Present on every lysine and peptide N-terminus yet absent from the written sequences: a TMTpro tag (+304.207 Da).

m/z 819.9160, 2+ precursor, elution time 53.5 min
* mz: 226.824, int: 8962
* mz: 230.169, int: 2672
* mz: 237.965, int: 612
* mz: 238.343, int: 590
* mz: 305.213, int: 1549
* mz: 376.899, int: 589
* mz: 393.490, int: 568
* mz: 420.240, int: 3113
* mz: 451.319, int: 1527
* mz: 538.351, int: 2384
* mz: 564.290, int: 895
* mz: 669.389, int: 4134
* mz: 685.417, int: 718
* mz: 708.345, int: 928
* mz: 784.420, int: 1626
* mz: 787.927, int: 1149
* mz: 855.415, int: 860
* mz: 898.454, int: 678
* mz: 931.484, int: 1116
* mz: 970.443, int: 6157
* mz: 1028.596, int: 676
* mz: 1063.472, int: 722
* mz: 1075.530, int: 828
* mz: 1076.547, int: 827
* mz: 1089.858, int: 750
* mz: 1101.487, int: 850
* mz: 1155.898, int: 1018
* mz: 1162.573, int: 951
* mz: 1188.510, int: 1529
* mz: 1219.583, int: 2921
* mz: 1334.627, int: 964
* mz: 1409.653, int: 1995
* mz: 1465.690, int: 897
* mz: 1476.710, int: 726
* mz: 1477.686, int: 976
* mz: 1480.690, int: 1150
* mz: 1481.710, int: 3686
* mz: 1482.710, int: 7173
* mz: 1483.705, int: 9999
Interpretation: DGSGSFDMSK
Estimated confidence: 99%
Mods: only the fixed ones | Elemental formula: C57[13C]14H113N13[15N]4O24S | Calculated monoisotopic mass: 1637.8216 Da | Backbone bonds with an ion: 8 of 9 | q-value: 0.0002 | Source protein: Outer membrane protein beta-barrel domain-containing protein (Bd1000, Q6MP64) | Protein positions: 101-110 | Neutral mass: 1637.817 Da | Order not fixed by the main ion series: G4-S5
Ions assigned:
* mz: 226.824, int: 8962 = ?
* mz: 230.169, int: 2672 = ?
* mz: 237.965, int: 612 = ?
* mz: 238.343, int: 590 = ?
* mz: 305.213, int: 1549 = tag ion
* mz: 376.899, int: 589 = ?
* mz: 393.490, int: 568 = ?
* mz: 420.240, int: 3113 = b1
* mz: 451.319, int: 1527 = y1
* mz: 538.351, int: 2384 = y2
* mz: 564.290, int: 895 = b3
* mz: 669.389, int: 4134 = y3
* mz: 685.417, int: 718 = ?
* mz: 708.345, int: 928 = b5
* mz: 784.420, int: 1626 = y4
* mz: 787.927, int: 1149 = ?
* mz: 855.415, int: 860 = b6
* mz: 898.454, int: 678 = ?
* mz: 931.484, int: 1116 = y5
* mz: 970.443, int: 6157 = b7
* mz: 1028.596, int: 676 = ?
* mz: 1063.472, int: 722 = ?
* mz: 1075.530, int: 828 = y7
* mz: 1076.547, int: 827 = ?
* mz: 1089.858, int: 750 = ?
* mz: 1101.487, int: 850 = b8
* mz: 1155.898, int: 1018 = ?
* mz: 1162.573, int: 951 = y8
* mz: 1188.510, int: 1529 = b9
* mz: 1219.583, int: 2921 = y9
* mz: 1334.627, int: 964 = ?
* mz: 1409.653, int: 1995 = ?
* mz: 1465.690, int: 897 = ?
* mz: 1476.710, int: 726 = ?
* mz: 1477.686, int: 976 = ?
* mz: 1480.690, int: 1150 = ?
* mz: 1481.710, int: 3686 = ?
* mz: 1482.710, int: 7173 = ?
* mz: 1483.705, int: 9999 = ?

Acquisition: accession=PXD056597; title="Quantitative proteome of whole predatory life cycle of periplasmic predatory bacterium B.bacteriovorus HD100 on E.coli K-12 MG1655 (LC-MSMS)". Species: Bdellovibrio bacteriovorus HD100. Recorded for this sample: strain: HD100 and K-12 MG1655; material: cell pellet; genotype: wild type; medium: Ca/HEPES buffer. The protease here was trypsin. Instrument for these spectra: Orbitrap Fusion Lumos.